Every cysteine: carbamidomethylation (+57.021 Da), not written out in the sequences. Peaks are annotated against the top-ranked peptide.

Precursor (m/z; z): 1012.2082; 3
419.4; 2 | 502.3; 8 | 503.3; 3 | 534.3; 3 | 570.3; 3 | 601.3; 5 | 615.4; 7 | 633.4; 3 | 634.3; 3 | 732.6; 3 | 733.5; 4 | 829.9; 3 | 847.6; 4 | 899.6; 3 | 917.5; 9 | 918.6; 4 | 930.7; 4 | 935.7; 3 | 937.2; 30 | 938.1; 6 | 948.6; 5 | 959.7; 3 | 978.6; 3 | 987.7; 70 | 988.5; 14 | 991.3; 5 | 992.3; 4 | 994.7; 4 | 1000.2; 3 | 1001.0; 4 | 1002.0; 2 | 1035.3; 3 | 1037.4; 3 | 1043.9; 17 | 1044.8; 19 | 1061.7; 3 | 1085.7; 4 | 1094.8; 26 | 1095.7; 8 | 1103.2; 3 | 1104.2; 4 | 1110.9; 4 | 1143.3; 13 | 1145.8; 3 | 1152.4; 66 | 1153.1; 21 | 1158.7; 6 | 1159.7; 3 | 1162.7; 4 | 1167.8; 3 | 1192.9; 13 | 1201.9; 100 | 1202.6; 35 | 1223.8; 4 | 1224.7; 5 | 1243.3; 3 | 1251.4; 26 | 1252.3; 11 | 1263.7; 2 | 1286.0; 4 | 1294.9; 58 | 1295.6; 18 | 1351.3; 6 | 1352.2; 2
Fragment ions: y6+ at 733.5, y8+ +PS at 917.5, y17++ at 937.2, y18++ +T at 987.7, y19++ +L at 1043.9, y20++ +T at 1094.8, y21++ +D at 1152.4, y22++ +V at 1201.9, y23++ +V at 1251.4, y24++ +S at 1294.9, y25++ +I at 1351.3, b5+ at 534.3, b6+ +V at 633.4, b7+ +V at 732.6, b8+ +D at 847.6, b9+ +T at 948.6, b10+ +L at 1061.7, b11+ +T at 1162.7, y8+ isotope at 918.6
Rank 1: LGYISVVDTLTPVTEVSETLPSTEDKIK
Est. probability: 90%
Modifications: none
Molecular formula: C135H224N30O48
Protein match: Ankyrin-2 (CGI_10019530, K1Q086)
Taxon: Magallana gigas

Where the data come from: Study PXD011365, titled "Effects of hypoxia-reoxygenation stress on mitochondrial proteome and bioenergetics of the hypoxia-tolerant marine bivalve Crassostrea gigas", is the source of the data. The analysed material came from Magallana gigas. Conditions of this sample: material: gill mitochondria; extract: phosphoprotein-enriched mitochondrial proteins. The peptides result from digestion with trypsin. Fragments were measured at unit resolution, so match them within 0.5 m/z.